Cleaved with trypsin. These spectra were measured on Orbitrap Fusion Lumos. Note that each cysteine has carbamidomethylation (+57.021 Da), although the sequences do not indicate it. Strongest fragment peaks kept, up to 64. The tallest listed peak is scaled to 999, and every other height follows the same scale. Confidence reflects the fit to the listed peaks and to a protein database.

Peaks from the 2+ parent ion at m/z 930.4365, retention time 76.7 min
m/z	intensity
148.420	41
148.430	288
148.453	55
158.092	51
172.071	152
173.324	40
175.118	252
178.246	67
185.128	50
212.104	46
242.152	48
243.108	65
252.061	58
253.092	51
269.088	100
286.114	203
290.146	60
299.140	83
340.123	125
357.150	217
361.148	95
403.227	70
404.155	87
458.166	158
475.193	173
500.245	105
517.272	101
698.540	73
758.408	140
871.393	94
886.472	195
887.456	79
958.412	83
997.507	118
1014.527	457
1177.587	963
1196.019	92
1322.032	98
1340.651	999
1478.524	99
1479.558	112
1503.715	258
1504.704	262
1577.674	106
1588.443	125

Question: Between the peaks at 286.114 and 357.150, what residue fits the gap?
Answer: Gap: 71.036 | Match: alanine (A) | Residue mass: 71.037

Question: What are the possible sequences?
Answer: NGNAYYYQQLQNLDR
Estimated confidence: 99%

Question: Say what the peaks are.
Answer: 158.092 is y1-NH3, 172.071 is b2, 175.118 is y1, 243.108 is internal QN, 269.088 is b3-NH3, 286.114 is b3, 290.146 is y2, 340.123 is b4-NH3, 357.150 is b4, 403.227 is y3, 500.245 is y4-NH3, 517.272 is y4, 758.408 is y6, 886.472 is y7, 997.507 is y8-NH3, 1014.527 is y8, 1177.587 is y9, 1340.651 is y10, 1503.715 is y11

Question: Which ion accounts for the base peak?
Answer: The signal at m/z 1340.651 corresponds to y10, namely the last 10 residues (YYQQLQNLDR), charge 1+.

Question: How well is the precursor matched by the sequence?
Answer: We calculate m/z 930.4372, so the error is -0.7 ppm.